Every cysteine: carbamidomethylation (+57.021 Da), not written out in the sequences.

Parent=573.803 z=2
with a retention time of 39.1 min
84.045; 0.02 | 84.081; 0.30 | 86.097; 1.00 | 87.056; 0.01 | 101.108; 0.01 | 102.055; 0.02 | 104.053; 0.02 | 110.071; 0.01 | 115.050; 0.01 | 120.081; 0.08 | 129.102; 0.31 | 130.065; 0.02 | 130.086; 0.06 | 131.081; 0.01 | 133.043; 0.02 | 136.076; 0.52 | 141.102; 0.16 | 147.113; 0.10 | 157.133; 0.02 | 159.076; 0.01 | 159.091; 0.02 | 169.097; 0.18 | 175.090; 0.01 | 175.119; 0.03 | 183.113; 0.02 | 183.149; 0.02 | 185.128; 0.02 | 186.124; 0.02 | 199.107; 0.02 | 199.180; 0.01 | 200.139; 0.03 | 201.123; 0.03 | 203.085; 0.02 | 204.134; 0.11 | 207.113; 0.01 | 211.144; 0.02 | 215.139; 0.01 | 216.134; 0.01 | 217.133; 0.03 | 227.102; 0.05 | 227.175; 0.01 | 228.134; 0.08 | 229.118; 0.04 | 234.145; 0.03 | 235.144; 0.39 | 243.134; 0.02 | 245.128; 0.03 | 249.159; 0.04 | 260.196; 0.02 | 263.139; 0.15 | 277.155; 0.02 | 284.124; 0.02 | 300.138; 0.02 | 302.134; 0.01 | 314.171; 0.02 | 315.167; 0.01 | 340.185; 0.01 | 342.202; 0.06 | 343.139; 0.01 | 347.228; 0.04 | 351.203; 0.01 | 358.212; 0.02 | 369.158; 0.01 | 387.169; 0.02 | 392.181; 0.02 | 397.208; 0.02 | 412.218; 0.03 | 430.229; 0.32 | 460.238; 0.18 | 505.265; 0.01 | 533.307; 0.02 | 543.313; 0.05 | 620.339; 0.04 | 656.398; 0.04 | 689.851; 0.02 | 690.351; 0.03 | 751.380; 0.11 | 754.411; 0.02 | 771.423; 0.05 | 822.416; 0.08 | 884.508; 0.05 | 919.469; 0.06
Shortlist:
1. GGIPAMSWSLK	99%
Modifications: none; Monoisotopic mass: 1145.5903 Da; Share of listed intensity explained: 45%; Protein: Glutamate decarboxylase (gadB, B6EJL8); Species: Aliivibrio salmonicida
Labelled peaks:
- imm L/I, 86.097
- y1-H2O, 129.102
- imm K-NH3, 84.081
- y8^2, 460.238
- y6, 751.380
- y1, 147.113
- y7, 822.416
- b3, 228.134
- y8, 919.469
- y1-NH3, 130.086
- y5, 620.339
- y3, 347.228
- a3, 200.139
- imm M, 104.053
- int. PAM, 300.138
- y2, 260.196
- imm W, 159.091
- int. PAMS, 387.169
- y4, 533.307
- imm K, 101.108
- a2, 87.056
- b2, 115.050

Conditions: The sample was sourced from Aliivibrio salmonicida LFI1238. Experimental condition: strain: LFI1238; medium: minimal medium with 1% beta-chitin as sole carbon source; time: mid-exponential phase. The digestion used trypsin. How were the spectra acquired? On Q Exactive, using HCD.